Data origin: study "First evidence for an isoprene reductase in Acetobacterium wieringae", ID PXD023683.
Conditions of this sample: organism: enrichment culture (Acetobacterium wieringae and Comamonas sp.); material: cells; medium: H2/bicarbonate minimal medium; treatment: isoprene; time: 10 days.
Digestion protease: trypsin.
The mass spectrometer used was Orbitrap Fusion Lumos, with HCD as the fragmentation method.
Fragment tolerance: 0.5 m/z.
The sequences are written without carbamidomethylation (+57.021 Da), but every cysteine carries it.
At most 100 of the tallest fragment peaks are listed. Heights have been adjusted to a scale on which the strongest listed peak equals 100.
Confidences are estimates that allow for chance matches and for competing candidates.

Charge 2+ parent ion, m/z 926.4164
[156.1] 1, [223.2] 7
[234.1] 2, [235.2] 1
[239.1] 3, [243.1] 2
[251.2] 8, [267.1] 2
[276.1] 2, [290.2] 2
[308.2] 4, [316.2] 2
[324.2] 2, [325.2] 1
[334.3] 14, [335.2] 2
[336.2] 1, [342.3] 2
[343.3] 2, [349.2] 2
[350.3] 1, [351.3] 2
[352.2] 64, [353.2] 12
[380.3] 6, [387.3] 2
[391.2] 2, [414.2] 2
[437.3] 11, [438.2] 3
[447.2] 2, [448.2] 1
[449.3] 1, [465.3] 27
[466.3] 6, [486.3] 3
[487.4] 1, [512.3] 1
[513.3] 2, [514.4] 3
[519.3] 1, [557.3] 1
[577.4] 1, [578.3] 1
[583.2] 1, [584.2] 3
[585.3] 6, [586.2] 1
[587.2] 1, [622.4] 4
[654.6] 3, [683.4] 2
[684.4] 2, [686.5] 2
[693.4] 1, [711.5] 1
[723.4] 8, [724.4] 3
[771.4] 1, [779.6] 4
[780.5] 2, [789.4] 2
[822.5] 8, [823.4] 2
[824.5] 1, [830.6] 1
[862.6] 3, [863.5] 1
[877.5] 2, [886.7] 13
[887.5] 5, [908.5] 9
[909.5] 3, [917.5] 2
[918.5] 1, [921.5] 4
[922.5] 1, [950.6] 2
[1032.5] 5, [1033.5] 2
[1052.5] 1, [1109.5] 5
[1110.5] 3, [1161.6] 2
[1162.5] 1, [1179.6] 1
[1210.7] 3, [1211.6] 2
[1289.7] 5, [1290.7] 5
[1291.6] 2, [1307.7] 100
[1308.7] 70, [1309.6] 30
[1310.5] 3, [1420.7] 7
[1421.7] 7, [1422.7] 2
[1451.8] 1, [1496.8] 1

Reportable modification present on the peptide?
Yep: acetylation on the N-terminus.

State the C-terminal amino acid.
Lysine (K).

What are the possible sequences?
(ac)-LSWDEFDKEDPTEAK
Conf.: almost certain, 98%

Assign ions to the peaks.
1032.5 = y9, 1033.5 = y9 13C, 1289.7 = b10-H2O, 1307.7 = b10, 1308.7 = y11, 1309.6 = y11 13C

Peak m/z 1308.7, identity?
m/z 1308.7 is labelled y11, which refers to the last 11 residues (EFDKEDPTEAK), charge 1+.

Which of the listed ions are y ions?
y9 and y11.

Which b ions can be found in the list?
b10.